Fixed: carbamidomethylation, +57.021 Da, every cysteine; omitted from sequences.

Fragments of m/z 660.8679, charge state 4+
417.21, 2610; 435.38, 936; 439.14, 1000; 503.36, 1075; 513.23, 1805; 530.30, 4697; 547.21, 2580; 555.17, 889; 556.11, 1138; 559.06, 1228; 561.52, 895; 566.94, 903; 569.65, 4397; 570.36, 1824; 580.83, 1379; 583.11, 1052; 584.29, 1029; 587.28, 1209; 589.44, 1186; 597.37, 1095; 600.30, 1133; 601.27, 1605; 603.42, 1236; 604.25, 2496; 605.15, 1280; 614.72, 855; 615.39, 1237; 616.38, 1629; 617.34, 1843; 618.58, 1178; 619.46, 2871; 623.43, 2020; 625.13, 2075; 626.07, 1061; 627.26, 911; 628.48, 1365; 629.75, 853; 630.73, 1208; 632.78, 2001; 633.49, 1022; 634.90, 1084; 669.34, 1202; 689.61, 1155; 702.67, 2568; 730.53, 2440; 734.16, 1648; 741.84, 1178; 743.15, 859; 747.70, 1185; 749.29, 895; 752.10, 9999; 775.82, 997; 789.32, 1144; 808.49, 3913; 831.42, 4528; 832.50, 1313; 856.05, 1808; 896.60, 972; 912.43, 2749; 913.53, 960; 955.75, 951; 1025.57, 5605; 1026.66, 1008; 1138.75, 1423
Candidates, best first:
  AEIQNLGGELIVSALDSVTSLIQAAK	0.90
PTMs: none; Backbone bonds with an ion: 9 of 25; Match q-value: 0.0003; Observed mass: 2639.442 Da; Order taken from the database: A1-L6, G7-E9, S13-V18, S20-L21, Q23-K26
What each peak is:
417.21, 2610 y4; 435.38, 936 unassigned; 439.14, 1000 unassigned; 503.36, 1075 unassigned; 513.23, 1805 unassigned; 530.30, 4697 y5; 547.21, 2580 unassigned; 555.17, 889 unassigned; 556.11, 1138 unassigned; 559.06, 1228 unassigned; 561.52, 895 unassigned; 566.94, 903 unassigned; 569.65, 4397 unassigned; 570.36, 1824 unassigned; 580.83, 1379 unassigned; 583.11, 1052 unassigned; 584.29, 1029 unassigned; 587.28, 1209 unassigned; 589.44, 1186 unassigned; 597.37, 1095 unassigned; 600.30, 1133 unassigned; 601.27, 1605 unassigned; 603.42, 1236 unassigned; 604.25, 2496 unassigned; 605.15, 1280 unassigned; 614.72, 855 unassigned; 615.39, 1237 unassigned; 616.38, 1629 unassigned; 617.34, 1843 unassigned; 618.58, 1178 unassigned; 619.46, 2871 unassigned; 623.43, 2020 unassigned; 625.13, 2075 unassigned; 626.07, 1061 unassigned; 627.26, 911 unassigned; 628.48, 1365 unassigned; 629.75, 853 unassigned; 630.73, 1208 unassigned; 632.78, 2001 unassigned; 633.49, 1022 unassigned; 634.90, 1084 unassigned; 669.34, 1202 b6; 689.61, 1155 unassigned; 702.67, 2568 y14^2+; 730.53, 2440 y7; 734.16, 1648 unassigned; 741.84, 1178 unassigned; 743.15, 859 unassigned; 747.70, 1185 unassigned; 749.29, 895 unassigned; 752.10, 9999 y15^2+; 775.82, 997 unassigned; 789.32, 1144 unassigned; 808.49, 3913 y16^2+; 831.42, 4528 y8; 832.50, 1313 y8 isotope; 856.05, 1808 b17^2+ or y17-18^2+; 896.60, 972 unassigned; 912.43, 2749 b9; 913.53, 960 b9 isotope; 955.75, 951 unassigned; 1025.57, 5605 b10; 1026.66, 1008 b10 isotope; 1138.75, 1423 b11

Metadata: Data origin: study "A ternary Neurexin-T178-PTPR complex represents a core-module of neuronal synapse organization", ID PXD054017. The study's record names Mus musculus and Rattus norvegicus. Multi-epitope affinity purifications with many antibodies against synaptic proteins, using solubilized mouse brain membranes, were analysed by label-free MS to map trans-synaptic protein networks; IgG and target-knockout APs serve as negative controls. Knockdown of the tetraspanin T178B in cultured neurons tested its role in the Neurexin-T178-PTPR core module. Sample conditions: material: brain membrane fraction; treatment: affinity purification with anti-CAC1E; method: Orbitrap Elite, CID top10. Digestion: trypsin. Fragmentation: CID. MS2 resolution: low (0.5 m/z tolerance).